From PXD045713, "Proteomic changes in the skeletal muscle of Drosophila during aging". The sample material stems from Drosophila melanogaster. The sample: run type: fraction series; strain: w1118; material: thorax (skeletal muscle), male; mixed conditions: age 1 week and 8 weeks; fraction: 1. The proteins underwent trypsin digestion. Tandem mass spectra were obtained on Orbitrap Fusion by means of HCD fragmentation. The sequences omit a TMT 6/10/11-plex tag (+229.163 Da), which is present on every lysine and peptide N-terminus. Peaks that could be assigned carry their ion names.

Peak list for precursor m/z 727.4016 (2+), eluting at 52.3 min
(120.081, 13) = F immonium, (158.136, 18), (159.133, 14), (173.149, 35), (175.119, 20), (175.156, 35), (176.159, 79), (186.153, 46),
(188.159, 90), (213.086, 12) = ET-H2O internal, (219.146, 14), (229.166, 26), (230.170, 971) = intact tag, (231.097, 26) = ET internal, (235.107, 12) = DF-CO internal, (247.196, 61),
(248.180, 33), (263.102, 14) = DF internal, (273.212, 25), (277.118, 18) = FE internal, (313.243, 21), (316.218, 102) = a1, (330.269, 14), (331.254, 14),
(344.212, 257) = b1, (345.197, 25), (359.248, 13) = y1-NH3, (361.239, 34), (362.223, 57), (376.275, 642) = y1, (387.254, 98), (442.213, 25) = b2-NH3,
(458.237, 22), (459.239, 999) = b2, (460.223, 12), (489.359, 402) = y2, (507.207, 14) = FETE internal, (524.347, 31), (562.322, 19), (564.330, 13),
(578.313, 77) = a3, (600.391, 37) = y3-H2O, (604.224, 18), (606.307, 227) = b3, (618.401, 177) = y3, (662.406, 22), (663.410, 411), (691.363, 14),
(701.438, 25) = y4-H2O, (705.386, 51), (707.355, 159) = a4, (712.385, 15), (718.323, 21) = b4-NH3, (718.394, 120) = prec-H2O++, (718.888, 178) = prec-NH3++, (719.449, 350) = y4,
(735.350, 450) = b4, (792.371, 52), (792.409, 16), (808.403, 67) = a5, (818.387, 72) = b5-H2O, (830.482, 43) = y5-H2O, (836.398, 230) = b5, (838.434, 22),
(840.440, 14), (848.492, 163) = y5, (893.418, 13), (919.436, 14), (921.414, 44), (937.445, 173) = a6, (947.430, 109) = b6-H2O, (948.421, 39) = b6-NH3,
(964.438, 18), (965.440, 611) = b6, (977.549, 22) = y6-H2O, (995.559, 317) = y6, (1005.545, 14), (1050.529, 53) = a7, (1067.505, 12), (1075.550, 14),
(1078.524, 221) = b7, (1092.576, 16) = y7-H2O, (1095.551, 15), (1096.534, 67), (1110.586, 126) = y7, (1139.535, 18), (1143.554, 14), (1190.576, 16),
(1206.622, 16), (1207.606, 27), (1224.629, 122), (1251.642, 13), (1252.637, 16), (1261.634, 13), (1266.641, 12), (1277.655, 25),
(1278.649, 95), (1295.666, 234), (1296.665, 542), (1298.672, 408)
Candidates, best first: {"NDFETEIK": "secure"}
Monoisotopic mass: 1452.7866 Da
Precursor mass error: +1.4 ppm
Share of listed intensity explained: 70%
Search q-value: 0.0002
From protein: Sphingosine-1-phosphate lyase (Sply, Q9V7Y2)
Location: 84-91
Taxon: Drosophila melanogaster
Neutral mass: 1452.789 Da